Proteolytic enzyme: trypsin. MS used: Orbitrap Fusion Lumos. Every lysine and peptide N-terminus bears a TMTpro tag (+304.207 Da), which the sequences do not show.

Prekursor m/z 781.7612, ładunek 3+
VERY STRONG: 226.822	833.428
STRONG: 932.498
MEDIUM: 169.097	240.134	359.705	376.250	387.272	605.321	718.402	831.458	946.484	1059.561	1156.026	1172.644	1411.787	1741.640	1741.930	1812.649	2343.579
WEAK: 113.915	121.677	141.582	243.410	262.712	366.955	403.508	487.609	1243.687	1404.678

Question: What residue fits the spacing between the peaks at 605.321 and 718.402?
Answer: For a gap of 113.081, the match is leucine or isoleucine (L/I), with residue mass 113.084.

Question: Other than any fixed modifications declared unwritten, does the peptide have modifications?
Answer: Negative.

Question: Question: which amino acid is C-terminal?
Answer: R, arginine.

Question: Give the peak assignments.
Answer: y3 387.272, y7 831.458, y8 946.484, y9 1059.561, y10 1172.644, y11 1243.687, y13 1411.787, b1 376.250, b3 605.321, b4 718.402, b5 833.428, b6 932.498, internal PA 169.097, internal PAA 240.134

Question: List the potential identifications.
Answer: ANDIDVPAALIDSEIDVLR, confident, 99%

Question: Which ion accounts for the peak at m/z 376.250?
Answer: m/z 376.250 corresponds to b1, i.e. the first residue (A), charge 1+.

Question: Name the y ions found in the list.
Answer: y3, y7, y8, y9, y10, y11 and y13.

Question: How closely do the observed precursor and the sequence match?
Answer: Against the calculated m/z of 781.7624, the error is -1.5 ppm.

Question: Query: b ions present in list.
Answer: b1, b3, b4, b5 and b6.